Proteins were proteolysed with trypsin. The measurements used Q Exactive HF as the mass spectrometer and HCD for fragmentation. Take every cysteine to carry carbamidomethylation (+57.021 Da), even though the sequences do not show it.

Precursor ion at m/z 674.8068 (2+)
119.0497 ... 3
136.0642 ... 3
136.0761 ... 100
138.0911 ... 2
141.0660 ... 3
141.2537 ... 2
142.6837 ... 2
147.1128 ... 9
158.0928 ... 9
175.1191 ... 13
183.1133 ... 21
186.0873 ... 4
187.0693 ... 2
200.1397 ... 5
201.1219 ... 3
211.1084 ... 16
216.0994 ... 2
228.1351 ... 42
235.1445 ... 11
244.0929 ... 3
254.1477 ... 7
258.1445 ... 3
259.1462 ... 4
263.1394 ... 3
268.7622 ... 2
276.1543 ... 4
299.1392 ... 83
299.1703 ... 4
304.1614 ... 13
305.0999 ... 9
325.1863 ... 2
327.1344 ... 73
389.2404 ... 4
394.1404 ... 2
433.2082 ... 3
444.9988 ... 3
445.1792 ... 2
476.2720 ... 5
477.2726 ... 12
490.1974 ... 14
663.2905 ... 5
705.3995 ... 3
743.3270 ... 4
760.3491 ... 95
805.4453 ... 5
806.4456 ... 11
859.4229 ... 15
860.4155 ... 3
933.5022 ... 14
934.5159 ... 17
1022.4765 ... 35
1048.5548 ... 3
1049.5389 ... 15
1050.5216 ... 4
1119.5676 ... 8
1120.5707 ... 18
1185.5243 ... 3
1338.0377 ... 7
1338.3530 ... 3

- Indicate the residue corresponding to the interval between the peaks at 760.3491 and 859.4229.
  The step is 99.0738; valine (V) has residue mass 99.0684 and matches it.

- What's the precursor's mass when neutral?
  Using (m/z − 1.00728) × 2, the mass is 1347.599 Da.

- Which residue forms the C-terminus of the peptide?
  That is arginine (R).

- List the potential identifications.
  YYYVPTEEER
Confidence in the match: 0.99

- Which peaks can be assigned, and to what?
  - Imm-Y, 136.0761
- y1-NH3, 158.0928
- y1, 175.1191
- int(YV-CO), 235.1445
- int(YV), 263.1394
- a2, 299.1392
- y2, 304.1614
- b2, 327.1344
- y3, 433.2082
- b3, 490.1974
- y5, 663.2905
- y6-NH3, 743.3270
- y6, 760.3491
- y7, 859.4229
- y8, 1022.4765
- y9, 1185.5243

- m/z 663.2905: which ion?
  The peak at m/z 663.2905 is assigned to y5, which represents the last 5 residues (TEEER), charge 1+.